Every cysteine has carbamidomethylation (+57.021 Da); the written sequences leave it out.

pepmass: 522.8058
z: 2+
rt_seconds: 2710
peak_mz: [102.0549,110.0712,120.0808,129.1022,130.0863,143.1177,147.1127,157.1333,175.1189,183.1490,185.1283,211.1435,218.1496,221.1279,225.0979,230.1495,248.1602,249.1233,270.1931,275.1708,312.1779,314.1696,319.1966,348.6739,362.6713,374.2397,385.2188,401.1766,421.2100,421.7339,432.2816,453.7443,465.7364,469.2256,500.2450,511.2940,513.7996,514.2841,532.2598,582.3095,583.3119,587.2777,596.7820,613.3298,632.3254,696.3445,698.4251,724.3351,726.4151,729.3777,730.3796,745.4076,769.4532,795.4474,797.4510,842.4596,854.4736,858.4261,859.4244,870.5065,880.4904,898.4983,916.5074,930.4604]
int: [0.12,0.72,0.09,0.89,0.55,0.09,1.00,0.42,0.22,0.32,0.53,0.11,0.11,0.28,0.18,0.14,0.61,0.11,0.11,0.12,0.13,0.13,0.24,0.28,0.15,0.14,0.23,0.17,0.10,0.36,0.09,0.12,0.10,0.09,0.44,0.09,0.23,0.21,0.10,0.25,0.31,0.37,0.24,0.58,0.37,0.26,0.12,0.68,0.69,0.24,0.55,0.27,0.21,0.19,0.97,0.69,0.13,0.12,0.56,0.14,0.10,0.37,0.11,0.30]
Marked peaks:
- 147.11: y1 +K
- 248.16: y2 +T
- 319.20: y3 +A
- 432.28: y4 +L
- 401.18: b3 +RED
- 613.33: b5 +IV
- 726.42: b6 +L
- 797.45: b7 +A
- 898.50: b8 +T
- 129.10: y1-H2O
- 130.09: y1-NH3
- 230.15: y2-H2O
- 249.12: b4-NH3^2
- 880.49: b8-H2O
- 769.45: a7
- 870.51: a8
- 513.80: prec-H2O^2
- 102.05: immonium E
Ranked matches:
1. REDIVLATK (80%)
2. REDIVIATK (20%)
I/L variants: identical fragment masses.
Precursor neutral mass: 1043.597 Da
Likely co-fragmented peptide: LAEFGNVHR [z=2] - y1 175.12, b2 185.13, y2 312.18, b3 314.17, y5 582.31, y6 729.38, y7 858.43

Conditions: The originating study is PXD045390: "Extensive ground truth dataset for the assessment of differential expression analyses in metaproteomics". The peptides result from digestion with trypsin. The measurements used Orbitrap Exploris 480 as the mass spectrometer and HCD for fragmentation.